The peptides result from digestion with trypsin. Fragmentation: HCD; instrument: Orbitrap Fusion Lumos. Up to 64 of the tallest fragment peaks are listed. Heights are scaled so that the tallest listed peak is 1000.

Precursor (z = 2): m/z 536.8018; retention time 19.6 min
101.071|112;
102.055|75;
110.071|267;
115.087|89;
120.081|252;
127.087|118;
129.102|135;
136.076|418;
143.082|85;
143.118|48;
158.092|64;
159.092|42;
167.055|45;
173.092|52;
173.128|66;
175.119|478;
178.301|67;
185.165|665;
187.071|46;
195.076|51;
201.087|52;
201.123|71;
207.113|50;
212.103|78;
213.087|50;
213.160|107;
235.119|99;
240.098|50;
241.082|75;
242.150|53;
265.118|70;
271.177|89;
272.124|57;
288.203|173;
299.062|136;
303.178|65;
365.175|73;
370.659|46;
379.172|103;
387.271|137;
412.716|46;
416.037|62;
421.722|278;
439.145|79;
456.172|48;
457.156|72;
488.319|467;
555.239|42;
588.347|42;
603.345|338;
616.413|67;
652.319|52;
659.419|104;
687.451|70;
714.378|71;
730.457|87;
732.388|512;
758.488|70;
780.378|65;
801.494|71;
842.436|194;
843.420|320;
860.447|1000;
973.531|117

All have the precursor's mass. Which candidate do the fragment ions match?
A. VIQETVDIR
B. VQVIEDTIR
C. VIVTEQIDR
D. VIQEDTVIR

VIQEDTVIR, candidate D.

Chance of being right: 0.99
Fragment ions:
y7	860.447
a2	185.165
y6	732.388
y1	175.119
y4	488.319
y5	603.345
y7-17	843.420
y7-18^2	421.722
y7-18	842.436
y2	288.203
y3	387.271
y8	973.531
Q immonium	101.071
b2	213.160
y2-17	271.177
E immonium	102.055
internal TV	201.123
y6-18	714.378
internal TV-28	173.128
y1-17	158.092
internal IQ	242.150